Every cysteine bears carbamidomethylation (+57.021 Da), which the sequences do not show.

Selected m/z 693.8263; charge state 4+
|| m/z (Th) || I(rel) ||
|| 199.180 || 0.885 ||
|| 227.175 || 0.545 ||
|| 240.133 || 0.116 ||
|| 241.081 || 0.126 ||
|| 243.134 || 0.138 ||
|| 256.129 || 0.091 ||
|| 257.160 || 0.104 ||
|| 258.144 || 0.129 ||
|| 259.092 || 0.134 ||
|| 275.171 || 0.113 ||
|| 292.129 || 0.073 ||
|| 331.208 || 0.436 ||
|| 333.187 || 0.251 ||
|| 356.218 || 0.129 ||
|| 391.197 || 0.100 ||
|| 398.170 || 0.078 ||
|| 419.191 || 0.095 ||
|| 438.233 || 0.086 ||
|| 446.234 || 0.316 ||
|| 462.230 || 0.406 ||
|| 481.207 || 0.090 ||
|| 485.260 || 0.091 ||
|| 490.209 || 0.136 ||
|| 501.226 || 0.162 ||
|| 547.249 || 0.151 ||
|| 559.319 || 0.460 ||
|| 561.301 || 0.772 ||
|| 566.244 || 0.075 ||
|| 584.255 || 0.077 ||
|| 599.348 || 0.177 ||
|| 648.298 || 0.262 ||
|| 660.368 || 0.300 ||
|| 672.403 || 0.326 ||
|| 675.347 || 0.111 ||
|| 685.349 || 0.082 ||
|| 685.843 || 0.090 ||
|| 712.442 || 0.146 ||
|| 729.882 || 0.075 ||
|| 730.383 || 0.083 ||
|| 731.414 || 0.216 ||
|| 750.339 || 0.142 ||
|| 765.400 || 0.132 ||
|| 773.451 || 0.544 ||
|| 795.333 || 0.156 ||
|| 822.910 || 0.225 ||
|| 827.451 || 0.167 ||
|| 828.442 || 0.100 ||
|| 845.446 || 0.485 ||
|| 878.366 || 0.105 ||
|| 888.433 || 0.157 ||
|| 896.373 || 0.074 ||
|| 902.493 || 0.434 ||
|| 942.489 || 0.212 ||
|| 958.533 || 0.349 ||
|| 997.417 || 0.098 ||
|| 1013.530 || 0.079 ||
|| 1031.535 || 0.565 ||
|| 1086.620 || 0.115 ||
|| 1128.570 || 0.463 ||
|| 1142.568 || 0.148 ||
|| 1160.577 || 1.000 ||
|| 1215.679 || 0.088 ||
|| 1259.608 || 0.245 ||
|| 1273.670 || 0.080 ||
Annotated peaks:
- y5, 561.301
- y8, 845.446
- y4, 462.230
- y9, 958.533
- y6, 660.368
- b5, 648.298
- y3, 333.187
- y15++, 822.910
- y7, 731.414
- b4, 501.226
- y16++, 888.433
- b6, 795.333
- b8-H2O++, 490.209
- y14++, 765.400
- b2-NH3, 240.133
- y10, 1086.620
- b7-H2O, 878.366
- b2, 257.160
- b8, 997.417
- y11, 1215.679
- y13++ iso1, 730.383
- b6++, 398.170
- y13++, 729.882
- b7, 896.373
Suggested sequence: KQEDFM(+15.99)TTMDANEEKINAVVETGR [99%]
PTMs: oxidation on M6; Elemental formula: C114H186N32O44S2; Calculated monoisotopic mass: 2771.2742 Da; Mass error: +0.7 ppm; Share of listed intensity explained: 34%; Taxon: Mus musculus; Order taken from the database: K1-Q2, E3-D4, N12-E13, T22-R24

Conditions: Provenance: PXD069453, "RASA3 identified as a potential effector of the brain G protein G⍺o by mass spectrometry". Organism of origin: Mus musculus. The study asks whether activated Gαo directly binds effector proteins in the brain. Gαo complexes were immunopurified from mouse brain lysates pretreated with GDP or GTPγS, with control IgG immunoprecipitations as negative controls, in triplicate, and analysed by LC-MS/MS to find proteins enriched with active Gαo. The sample: material: whole brain lysate immunoprecipitate; treatment: anti-Gαo IP, GDP; dose: 100 µM nucleotide; extract: gel plug in-gel tryptic digest. The peptides come from proteins digested with trypsin. The instrument was Q Exactive Plus, and the fragmentation method was HCD.